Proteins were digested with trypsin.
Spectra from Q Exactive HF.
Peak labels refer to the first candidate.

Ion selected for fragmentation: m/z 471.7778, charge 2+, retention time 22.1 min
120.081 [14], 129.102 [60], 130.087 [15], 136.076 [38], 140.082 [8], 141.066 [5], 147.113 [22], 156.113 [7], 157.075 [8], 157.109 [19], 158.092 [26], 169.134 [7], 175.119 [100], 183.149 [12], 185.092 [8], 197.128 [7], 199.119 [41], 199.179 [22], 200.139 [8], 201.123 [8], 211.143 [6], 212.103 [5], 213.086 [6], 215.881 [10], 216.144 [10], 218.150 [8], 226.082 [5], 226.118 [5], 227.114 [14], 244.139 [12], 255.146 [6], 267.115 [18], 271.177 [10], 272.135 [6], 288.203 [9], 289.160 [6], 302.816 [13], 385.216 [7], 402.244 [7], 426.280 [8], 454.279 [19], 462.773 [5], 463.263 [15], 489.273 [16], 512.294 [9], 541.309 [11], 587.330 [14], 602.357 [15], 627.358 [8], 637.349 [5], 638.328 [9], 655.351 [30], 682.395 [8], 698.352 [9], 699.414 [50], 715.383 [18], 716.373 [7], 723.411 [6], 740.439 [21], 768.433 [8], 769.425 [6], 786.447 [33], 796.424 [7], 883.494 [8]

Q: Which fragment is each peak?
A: 175.119 y1; 288.203 y2; 402.244 y3; 489.273 y4; 602.357 y5; 699.414 y6; 786.447 y7; 244.139 b2; 454.279 b4; 541.309 b5; 655.351 b6; 768.433 b7; 157.109 y1-H2O; 158.092 y1-NH3; 271.177 y2-NH3; 385.216 y3-NH3; 682.395 y6-NH3; 769.425 y7-NH3; 227.114 b2-NH3; 637.349 b6-H2O; 638.328 b6-NH3; 216.144 a2; 426.280 a4; 627.358 a6; 740.439 a7; 462.773 p-H2O^2; 463.263 p-NH3^2; 183.149 int PL-CO; 185.092 int SP; 201.123 int LS; 211.143 int PL

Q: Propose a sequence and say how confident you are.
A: RSPLSNLR - confident

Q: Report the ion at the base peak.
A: Peak at m/z 175.119, assigned y1: the last residue (R), charge 1+.

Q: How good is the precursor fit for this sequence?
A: A theoretical m/z of 471.7776 puts the error at +0.4 ppm.